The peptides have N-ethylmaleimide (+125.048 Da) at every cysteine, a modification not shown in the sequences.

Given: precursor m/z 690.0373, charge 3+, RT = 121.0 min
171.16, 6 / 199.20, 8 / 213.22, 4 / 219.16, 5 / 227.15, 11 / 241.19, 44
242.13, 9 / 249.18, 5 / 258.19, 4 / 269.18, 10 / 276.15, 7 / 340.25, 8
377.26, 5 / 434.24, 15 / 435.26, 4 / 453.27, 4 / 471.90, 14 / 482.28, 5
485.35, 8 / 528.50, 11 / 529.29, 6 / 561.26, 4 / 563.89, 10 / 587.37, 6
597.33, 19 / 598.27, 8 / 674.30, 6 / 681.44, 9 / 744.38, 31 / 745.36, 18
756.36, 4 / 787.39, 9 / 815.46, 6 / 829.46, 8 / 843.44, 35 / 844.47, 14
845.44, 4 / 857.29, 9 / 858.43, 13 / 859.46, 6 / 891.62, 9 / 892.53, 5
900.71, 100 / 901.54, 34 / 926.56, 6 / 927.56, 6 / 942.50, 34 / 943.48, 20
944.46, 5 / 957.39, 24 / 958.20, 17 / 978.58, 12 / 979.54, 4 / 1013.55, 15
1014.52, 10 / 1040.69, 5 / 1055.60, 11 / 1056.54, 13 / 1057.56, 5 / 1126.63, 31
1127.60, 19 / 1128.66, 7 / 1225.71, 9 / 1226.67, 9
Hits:
1. (+42.01)-IISSDRDLLAVVFYGTEK, 80%
Precursor neutral mass: 2067.090 Da
Marked peaks: a2 = 241.19; y2-H2O = 258.19; b2 = 269.18; y2 = 276.15; y3 = 377.26; y4 = 434.24; y4 M+1 = 435.26; b8²⁺ or y8²⁺ = 471.90; b9²⁺ = 528.50; y10²⁺ or b10²⁺ = 563.89; y5 = 597.33; y5 M+1 = 598.27; y6 = 744.38; y6 M+1 = 745.36; b7 = 829.46; y7 = 843.44; y7 M+1 = 844.47; y15²⁺ = 857.29; y16-H2O²⁺ = 891.62; y16²⁺ = 900.71; y8 or b8 = 942.50; y17²⁺ = 957.39; y9 = 1013.55; y9 M+1 = 1014.52; b9 = 1055.60; y10 or b10 = 1126.63; b11 = 1225.71

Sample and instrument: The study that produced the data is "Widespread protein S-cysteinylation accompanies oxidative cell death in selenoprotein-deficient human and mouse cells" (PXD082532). Organisms in this study: Homo sapiens and Mus musculus. Experimental condition: extract: in-gel tryptic digest. Protein cleavage by trypsin. Spectra from Orbitrap Fusion Lumos, fragmentation method HCD. Fragment m/z values are accurate only to about 0.5.